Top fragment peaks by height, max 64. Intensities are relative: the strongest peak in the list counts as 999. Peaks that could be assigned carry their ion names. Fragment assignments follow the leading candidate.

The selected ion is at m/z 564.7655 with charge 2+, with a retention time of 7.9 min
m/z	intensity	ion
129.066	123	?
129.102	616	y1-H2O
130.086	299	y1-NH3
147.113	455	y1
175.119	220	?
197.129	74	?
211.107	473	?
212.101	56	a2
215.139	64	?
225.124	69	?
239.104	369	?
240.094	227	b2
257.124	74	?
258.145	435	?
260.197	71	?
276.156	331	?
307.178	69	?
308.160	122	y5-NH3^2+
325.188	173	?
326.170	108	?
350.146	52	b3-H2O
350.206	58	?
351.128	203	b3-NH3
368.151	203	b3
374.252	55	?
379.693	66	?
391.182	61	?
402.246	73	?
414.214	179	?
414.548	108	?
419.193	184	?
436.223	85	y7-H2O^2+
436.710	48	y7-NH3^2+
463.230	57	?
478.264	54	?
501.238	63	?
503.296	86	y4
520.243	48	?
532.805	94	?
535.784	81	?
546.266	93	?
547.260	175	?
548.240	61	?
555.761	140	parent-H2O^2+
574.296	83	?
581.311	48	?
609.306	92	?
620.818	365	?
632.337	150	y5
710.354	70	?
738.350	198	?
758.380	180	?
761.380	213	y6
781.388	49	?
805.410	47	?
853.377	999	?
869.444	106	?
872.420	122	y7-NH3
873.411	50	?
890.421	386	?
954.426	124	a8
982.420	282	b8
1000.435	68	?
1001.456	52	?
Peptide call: [Gln->pyro-Glu]-QQQEEAERK - 80%; [Gln->pyro-Glu]-QQQEEAREK - 15%
The peaks leave doubt about the order of one residue pair.
Measured neutral mass: 1127.516 Da

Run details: Conditions of this sample: strain: H9c2. The sample was digested using trypsin. Peptide fragmentation: HCD.